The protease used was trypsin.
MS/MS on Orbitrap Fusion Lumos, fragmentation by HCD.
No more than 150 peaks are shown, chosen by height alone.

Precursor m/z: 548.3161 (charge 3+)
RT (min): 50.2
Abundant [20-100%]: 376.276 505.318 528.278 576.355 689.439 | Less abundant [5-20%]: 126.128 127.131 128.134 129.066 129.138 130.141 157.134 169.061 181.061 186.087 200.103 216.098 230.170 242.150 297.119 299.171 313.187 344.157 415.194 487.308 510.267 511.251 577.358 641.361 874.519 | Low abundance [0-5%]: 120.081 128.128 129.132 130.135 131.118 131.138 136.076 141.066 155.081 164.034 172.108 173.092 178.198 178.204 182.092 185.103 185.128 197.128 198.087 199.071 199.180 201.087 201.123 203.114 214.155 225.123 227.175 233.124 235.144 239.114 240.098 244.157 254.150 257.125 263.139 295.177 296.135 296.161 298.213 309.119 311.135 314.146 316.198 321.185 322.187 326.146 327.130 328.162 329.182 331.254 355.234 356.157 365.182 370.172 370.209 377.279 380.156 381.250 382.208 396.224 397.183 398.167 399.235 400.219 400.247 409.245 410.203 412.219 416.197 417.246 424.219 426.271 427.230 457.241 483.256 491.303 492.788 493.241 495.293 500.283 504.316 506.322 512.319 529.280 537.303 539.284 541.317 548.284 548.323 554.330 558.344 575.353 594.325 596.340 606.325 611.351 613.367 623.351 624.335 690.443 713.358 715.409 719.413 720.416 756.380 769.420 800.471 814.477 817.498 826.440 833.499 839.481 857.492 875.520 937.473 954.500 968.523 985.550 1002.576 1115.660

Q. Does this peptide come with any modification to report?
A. Yes, list a TMT 6/10/11-plex tag on K13.

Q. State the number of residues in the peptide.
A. It has 13 residues.

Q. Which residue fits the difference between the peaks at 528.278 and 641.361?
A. Delta = 113.083; match: leucine or isoleucine (L/I) (residue mass 113.084).

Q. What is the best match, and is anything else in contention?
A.
1) SQQALLQGQLAEK[TMT6plex]: high

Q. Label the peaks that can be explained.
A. y1 at 376.28, y2 at 505.32, y3 at 576.36, y4 at 689.44, y5 at 817.50, y6 at 874.52, y7 at 1002.58, y8 at 1115.66, b2 at 216.10, b3 at 344.16, b4 at 415.19, b5 at 528.28, b6 at 641.36, b7 at 769.42, b8 at 826.44, b9 at 954.50, y2-H2O at 487.31, y2-H2O++ at 244.16, y3-H2O at 558.34, y5-NH3 at 800.47, y5-H2O++ at 400.25, y6-NH3 at 857.49, y7-NH3 at 985.55, y7-H2O++ at 492.79, b2-H2O at 198.09, b2-NH3 at 199.07, b3-H2O at 326.15, b3-NH3 at 327.13, b4-H2O at 397.18, b4-NH3 at 398.17, b5-H2O at 510.27, b5-NH3 at 511.25, b6-H2O at 623.35, b6-NH3 at 624.34, b9-NH3 at 937.47, a5 at 500.28, a6 at 613.37, internal AL-CO at 157.13, internal QA-CO at 172.11, internal AE-CO at 173.09, internal AL at 185.13, internal QG at 186.09, internal LL-CO at 199.18, internal QA at 200.10, internal AE at 201.09, internal LQ-CO at 214.16, internal LL at 227.18, internal LQ at 242.15, internal QQ at 257.13, internal ALL at 298.21, internal LQG at 299.17, internal QAL at 313.19, internal QGQ at 314.15, internal QQA at 328.16, internal LLQ at 355.23, internal GQLA at 370.21, internal QALL at 426.27, internal LQGQ at 427.23, whole tag at 230.17, tag reporter at 126.13, tag reporter at 127.13, tag reporter at 128.13, tag reporter at 128.13, tag reporter at 129.13, tag reporter at 129.14, tag reporter at 130.14, tag reporter at 130.14, tag reporter at 131.14, y1 13C at 377.28, b4 13C at 416.20, y2 13C at 506.32, b5 13C at 529.28, y3 13C at 577.36, y4 13C at 690.44, y6 13C at 875.52